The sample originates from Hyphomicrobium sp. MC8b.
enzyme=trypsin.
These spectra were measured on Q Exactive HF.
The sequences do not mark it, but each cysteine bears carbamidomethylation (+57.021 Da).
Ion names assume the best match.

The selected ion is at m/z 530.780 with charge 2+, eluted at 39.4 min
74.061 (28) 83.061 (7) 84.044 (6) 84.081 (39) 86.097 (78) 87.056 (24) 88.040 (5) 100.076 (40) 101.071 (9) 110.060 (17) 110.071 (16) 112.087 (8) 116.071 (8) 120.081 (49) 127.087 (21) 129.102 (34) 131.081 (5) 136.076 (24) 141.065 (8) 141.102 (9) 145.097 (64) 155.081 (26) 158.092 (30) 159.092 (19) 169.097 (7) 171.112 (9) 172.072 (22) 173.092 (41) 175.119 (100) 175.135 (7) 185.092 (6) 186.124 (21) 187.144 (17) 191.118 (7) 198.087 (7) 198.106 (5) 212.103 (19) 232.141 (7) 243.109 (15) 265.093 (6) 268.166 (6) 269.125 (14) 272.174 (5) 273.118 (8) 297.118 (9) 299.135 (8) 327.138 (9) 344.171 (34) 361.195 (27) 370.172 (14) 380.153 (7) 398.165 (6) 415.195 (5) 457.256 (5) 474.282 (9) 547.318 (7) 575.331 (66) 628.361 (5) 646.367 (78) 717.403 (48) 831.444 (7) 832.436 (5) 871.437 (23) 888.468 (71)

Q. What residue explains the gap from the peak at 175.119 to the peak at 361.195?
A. The difference is 186.076, which corresponds to tryptophan (W), residue mass 186.079.

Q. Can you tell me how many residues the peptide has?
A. Residues: 10.

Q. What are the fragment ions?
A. 74.061 imm. T | 86.097 imm. L/I | 87.056 imm. N | 112.087 imm. R-NH3 | 145.097 a2 | 155.081 b2-H2O | 158.092 y1-NH3 | 159.092 imm. W | 172.072 internal GN | 173.092 b2 | 175.119 y1 | 212.103 b3-H2O | 243.109 internal GNA | 273.118 internal TGN | 344.171 y2-NH3 | 361.195 y2 | 398.165 b5-NH3 | 415.195 b5 | 457.256 y3-NH3 | 474.282 y3 | 575.331 y4 | 628.361 y5-H2O | 646.367 y5 | 717.403 y6 | 831.444 y7 | 871.437 y8-NH3 | 888.468 y8

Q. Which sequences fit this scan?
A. ATGNAATLWR
ID confidence: 99%

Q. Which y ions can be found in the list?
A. y1, y2, y3, y4, y5, y6, y7 and y8.

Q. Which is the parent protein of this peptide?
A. DNA-binding transcriptional regulator NtrC (ntrC, A0A1I7NWL1, Hyphomicrobium facile), residues 32 to 41; the same sequence is also encoded elsewhere (other genes: 1).

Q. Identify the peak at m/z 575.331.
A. m/z 575.331 is due to y4, that is, the last 4 residues (TLWR), charge 1+.

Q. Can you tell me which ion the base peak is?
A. The annotation at m/z 175.119 is y1, which stands for the last residue (R), charge 1+.